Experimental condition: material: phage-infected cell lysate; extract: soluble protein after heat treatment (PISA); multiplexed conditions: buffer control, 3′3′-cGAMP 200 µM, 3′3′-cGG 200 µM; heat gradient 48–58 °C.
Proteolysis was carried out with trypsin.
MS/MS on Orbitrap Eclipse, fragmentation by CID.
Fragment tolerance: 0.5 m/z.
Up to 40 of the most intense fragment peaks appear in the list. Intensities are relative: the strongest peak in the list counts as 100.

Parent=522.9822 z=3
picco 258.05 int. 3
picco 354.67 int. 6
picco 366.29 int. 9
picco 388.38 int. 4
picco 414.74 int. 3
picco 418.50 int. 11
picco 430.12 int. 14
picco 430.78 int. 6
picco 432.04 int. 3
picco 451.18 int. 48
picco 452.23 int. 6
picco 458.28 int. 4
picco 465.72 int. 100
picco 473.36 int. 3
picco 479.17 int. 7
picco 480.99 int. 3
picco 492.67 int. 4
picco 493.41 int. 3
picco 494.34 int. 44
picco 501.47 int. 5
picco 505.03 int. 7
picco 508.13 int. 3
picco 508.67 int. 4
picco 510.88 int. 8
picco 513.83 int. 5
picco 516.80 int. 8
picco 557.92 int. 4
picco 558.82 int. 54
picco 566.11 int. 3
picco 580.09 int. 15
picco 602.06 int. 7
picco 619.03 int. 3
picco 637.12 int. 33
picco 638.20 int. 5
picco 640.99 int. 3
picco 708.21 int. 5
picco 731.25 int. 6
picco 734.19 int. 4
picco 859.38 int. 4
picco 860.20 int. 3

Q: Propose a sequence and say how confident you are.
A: (tmtpro)-IAIEQAGEK(tmtpro)
Confidence in the match: secure, 99%

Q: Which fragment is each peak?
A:
y4(2+)	354.67
b4(2+)	366.29
y5(2+)	418.50
b5(2+)	430.12
y1	451.18
y1 M+1	452.23
b6(2+)	465.72
b7(2+)	494.34
precursor-H2O(3+)	516.80
b8(2+)	558.82
y2	580.09
y3	637.12
y3 M+1	638.20
y4	708.21
b4	731.25
b5	859.38

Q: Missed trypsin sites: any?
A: No.